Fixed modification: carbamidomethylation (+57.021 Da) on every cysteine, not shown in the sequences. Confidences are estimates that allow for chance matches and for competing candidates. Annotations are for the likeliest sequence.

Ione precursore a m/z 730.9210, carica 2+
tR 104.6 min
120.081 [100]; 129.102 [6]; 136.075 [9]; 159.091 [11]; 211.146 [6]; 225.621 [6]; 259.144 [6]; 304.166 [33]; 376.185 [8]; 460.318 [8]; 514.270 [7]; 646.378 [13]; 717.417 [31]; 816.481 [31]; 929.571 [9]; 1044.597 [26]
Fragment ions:
120.08 → imm F
129.10 → a2
304.17 → b3
376.19 → int(FLD)
460.32 → y4
514.27 → b5-H2O
646.38 → y6
717.42 → y7
816.48 → y8
929.57 → y9
1044.60 → y10
Plausible peptides: {"VGFLDLVAGESLIK": "99%"}
Modifications: none; Chemical formula: C68H113N15O20; Monoisotopic mass: 1459.8286 Da; Precursor error: -0.8 ppm; Intensity explained: 88%; Backbone bonds with an ion: 7 of 13; Species: Solanum lycopersicum

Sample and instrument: Taxon: Solanum lycopersicum. Conditions of this sample: strain: Micro-Tom; material: stamens from 10 mm floral buds. Digestion: trypsin. Acquisition instrument: Q Exactive.